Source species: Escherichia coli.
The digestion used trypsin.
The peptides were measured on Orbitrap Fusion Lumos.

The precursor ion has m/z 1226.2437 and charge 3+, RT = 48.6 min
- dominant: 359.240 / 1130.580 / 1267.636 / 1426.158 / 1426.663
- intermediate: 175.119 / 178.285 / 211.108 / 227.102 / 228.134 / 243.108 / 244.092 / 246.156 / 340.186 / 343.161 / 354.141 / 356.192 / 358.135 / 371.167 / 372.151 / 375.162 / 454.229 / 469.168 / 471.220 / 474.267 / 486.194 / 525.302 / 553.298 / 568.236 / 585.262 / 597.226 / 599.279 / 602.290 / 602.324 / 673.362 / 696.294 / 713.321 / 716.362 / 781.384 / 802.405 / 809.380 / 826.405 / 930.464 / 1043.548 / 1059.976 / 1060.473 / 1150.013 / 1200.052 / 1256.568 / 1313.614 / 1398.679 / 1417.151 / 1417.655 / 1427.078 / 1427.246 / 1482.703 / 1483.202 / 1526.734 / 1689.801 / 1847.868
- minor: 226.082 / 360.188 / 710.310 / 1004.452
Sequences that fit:
1. VQDQNQIPELNVYQC[Carbamidomethyl]GTYQMHSLQEAQDIAR (confident, 99%)
Mass error: +1.3 ppm; Share of listed intensity explained: 85%; Backbone bonds with an ion: 24 of 30; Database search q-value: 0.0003; Species: Escherichia coli; Neutral mass: 3675.709 Da
Ion assignments:
175.12 y1
211.11 b2-NH3
227.10 PE internal
228.13 b2
243.11 QN internal
244.09 QD internal
246.16 y2
340.19 IPE internal
343.16 b3
356.19 NQI internal
358.14 DQN internal
359.24 y3
371.17 QNQ internal
372.15 QDQ internal
454.23 PELN internal
471.22 b4
474.27 y4
486.19 QDQN internal
553.30 PELNV internal
568.24 b5-NH3
585.26 b5
602.32 y5
673.36 y6
696.29 b6-NH3
713.32 b6
716.36 PELNVY internal
802.41 y7
809.38 b7-NH3
826.41 b7
930.46 y8
1004.45 y17++
1043.55 y9
1059.98 y18-NH3++
1060.47 y18-NH3++ iso1
1130.58 y10
1150.01 y19++
1256.57 y21++
1267.64 y11
1398.68 y12
1417.15 y24-H2O++
1417.66 y24-NH3++
1426.16 y24++
1426.66 y24++ iso1
1482.70 y25++
1483.20 y25++ iso1
1526.73 y13
1689.80 y14
1847.87 y16